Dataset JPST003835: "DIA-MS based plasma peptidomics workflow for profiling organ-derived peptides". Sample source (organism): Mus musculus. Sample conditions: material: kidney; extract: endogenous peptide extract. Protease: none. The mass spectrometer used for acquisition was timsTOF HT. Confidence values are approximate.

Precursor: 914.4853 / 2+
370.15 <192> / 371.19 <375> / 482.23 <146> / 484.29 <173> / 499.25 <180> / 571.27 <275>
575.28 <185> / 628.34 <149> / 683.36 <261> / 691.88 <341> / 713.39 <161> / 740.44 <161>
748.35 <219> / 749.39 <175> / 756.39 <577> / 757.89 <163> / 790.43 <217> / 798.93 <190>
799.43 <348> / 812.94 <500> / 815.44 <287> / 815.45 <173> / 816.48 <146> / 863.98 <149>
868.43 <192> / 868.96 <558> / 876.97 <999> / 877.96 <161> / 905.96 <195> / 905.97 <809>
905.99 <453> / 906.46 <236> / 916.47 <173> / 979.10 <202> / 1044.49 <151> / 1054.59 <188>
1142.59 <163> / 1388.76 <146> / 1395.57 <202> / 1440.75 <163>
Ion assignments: y7+ (815.45), y13++ (757.89), b5+ (571.27), b12++ (691.88), b13++ (756.39), b14++ (812.94), b15++ (876.97), y13-NH3++ (749.39), b12-NH3++ (683.36), parent-NH3++ (905.97), internal-QELQ (499.25)
Peptide: AELQESARQKLQELQG
Assignment confidence: 90%
Formula: C76H130N24O28 | Precursor mass error: +4.1 ppm | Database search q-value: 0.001 | Source protein: Apolipoprotein A-I (Apoa1, Q00623) | Position in protein: 147-162 | Precursor neutral mass: 1826.956 Da